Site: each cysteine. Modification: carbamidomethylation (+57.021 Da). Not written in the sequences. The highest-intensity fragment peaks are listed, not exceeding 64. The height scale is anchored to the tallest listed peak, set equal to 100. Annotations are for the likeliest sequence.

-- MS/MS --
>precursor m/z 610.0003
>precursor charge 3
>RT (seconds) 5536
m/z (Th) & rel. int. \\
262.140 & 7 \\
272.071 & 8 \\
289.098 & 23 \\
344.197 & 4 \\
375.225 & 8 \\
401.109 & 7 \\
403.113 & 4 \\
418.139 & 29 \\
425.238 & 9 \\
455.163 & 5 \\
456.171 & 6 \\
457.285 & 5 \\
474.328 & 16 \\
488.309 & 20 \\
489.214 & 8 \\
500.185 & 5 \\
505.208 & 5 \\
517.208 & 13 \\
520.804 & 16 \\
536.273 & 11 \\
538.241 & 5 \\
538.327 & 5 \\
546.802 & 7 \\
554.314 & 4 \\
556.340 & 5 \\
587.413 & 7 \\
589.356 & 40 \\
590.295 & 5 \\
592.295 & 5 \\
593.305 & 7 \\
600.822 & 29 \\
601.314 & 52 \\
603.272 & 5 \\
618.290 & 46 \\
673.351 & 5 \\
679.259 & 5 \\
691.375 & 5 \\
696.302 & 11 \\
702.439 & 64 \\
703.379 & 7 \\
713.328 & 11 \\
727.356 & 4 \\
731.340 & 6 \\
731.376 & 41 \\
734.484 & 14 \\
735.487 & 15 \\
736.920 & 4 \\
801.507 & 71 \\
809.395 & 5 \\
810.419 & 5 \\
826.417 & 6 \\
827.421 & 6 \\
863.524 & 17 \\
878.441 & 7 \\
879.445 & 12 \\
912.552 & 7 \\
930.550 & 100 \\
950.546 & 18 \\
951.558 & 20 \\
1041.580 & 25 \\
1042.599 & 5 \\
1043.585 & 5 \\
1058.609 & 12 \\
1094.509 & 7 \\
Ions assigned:
b(5)+	618.29
b(6)+	731.38
y(8)+ iso1	951.56
y(8)+	950.55
y(7)+	863.52
y(4)+	474.33
y(6)+	734.48
y(5)+	587.41
b(7)+	878.44
b(9)+	1094.51
a(6)+	703.38
b(4)+	505.21
a(5)+	590.30
Rank 1: KSCEILFSEFLTILK (very strong, 99%)
PTMs: only the fixed ones
Molecular formula: C85H138N18O24S
Monoisotopic mass: 1826.9852 Da
Precursor mass error: -3.4 ppm
Cleavages seen: 8 of 14
Observed mass: 1826.979 Da

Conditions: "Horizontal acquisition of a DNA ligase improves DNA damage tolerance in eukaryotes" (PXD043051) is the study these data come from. Sample organism: Adineta vaga. The peptides result from digestion with trypsin. Instrument: timsTOF Pro.